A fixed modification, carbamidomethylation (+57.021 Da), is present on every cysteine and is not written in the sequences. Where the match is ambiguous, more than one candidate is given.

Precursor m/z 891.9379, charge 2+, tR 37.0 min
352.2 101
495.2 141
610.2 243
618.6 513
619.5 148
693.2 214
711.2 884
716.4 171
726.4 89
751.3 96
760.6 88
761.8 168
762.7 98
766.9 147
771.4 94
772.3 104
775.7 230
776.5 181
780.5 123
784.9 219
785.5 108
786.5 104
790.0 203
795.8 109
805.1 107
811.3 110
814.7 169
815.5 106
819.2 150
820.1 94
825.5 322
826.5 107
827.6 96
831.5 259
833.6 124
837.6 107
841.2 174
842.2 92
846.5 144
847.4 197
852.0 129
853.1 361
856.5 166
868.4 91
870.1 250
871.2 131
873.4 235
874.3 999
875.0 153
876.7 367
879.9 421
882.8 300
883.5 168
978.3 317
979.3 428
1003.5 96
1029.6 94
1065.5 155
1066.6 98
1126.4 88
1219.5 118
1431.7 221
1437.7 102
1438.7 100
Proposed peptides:
  TLHPDLGTDKDKEQW (75%)
Observed mass: 1781.861 Da
Interpreted peaks: 833.6 is y6; 1219.5 is y10; 1431.7 is y12 +PD; 784.9 is y13++ +H; 352.2 is b3 +TLH; 716.4 is b7-H2O or y12++; 882.8 is precursor-H2O++

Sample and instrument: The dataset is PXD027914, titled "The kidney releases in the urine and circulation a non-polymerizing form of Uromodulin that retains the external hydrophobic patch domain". The analysed material came from Homo sapiens. Experimental condition: method: Orbitrap Fusion Lumos, chymotrypsin digest, CID. Protease used: chymotrypsin. Fragmentation was carried out by CID. Fragments were measured at unit resolution, so match them within 0.5 m/z.